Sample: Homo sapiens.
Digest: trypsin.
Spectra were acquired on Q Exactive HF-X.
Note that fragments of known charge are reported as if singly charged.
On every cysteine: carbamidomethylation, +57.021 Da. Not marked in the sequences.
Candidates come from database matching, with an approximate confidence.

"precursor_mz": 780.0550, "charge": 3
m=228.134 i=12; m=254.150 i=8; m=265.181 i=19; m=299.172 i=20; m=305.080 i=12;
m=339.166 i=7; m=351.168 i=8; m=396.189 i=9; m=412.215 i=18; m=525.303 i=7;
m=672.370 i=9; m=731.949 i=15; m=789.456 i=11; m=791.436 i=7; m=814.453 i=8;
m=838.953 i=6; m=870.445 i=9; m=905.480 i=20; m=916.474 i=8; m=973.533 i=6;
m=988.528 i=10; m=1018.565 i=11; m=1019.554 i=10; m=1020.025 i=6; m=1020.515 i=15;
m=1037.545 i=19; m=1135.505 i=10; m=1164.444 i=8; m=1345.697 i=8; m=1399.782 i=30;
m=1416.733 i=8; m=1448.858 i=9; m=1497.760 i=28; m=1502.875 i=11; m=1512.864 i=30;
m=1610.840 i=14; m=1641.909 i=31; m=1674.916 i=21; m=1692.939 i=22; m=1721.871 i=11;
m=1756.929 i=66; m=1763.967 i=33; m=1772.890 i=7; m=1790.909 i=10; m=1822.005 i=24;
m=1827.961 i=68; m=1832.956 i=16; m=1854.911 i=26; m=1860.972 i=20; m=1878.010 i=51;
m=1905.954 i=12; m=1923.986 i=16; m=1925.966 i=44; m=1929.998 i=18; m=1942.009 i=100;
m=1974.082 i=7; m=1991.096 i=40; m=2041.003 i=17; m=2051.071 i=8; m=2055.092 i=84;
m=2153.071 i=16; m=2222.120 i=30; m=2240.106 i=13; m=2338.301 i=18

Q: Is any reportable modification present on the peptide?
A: Yes, this peptide carries a heavy SILAC label on R11, phosphorylation on S15, oxidation on M18 and a SILAC label on K20.

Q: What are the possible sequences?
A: GQLNADEISLR(+6)PAQS(ph)FLM(ox)NK(+4), probability 99%

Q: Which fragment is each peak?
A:
int. LN: 228.13
y2: 265.18
b3: 299.17
b4-17: 396.19
y3: 412.22
y4: 525.30
y5: 672.37
y14^2: 870.45
y9-98: 1037.55
y9: 1135.51
y12-98: 1399.78
y12: 1497.76
y13-98: 1512.86
y13: 1610.84
y14-98: 1641.91
y14-18: 1721.87
y15-98: 1756.93
y15-64: 1790.91
y16-98: 1827.96
y15: 1854.91
y16: 1925.97
y17-98: 1942.01
y18-98: 2055.09
y18: 2153.07